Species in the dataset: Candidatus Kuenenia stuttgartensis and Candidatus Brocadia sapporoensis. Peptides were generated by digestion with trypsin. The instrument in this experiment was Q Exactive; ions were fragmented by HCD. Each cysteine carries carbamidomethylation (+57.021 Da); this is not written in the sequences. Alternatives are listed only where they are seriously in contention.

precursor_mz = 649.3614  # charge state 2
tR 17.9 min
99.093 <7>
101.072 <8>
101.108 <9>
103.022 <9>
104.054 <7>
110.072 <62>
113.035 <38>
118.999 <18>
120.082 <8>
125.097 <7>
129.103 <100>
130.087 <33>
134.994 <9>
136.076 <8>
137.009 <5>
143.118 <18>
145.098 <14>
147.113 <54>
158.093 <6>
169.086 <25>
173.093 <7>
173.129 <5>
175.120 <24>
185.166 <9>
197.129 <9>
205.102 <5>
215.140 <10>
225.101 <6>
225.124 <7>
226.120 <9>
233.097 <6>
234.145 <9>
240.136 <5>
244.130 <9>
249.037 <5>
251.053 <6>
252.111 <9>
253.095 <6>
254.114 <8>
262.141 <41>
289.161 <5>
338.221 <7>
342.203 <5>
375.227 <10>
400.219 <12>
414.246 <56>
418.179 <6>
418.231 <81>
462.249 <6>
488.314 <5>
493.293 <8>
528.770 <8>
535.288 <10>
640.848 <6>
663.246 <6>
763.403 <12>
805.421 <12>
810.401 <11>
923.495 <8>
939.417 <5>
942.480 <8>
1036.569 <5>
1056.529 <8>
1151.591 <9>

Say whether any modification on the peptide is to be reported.
Modifications to report: none.

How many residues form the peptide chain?
Its length is 11 residues.

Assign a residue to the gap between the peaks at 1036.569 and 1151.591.
The distance between the peaks is 115.022, which fits the residue mass of aspartate (D), 115.027.

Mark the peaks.
147.113: y1 +K; 262.141: y2 +D; 375.227: y3 +L; 488.314: y4 +L; 805.421: y7 +TES; 942.480: y8 +H; 1056.529: y9 +N; 528.770: y9++; 493.293: b4; 810.401: b7 +TES; 923.495: b8 +L; 462.249: b8++; 1036.569: b9 +L; 1151.591: b10 +D; 129.103: y1-H2O; 130.087: y1-NH3; 244.130: y2-H2O; 338.221: b3-H2O; 289.161: b5-NH3++; 101.108: a1; 640.848: precursor-NH3++; 342.203: LLD internal; 110.072: immonium H

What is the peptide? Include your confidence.
KLNHTESLLDK [0.99]

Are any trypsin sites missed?
No cut occurred after K1, so the count is 1.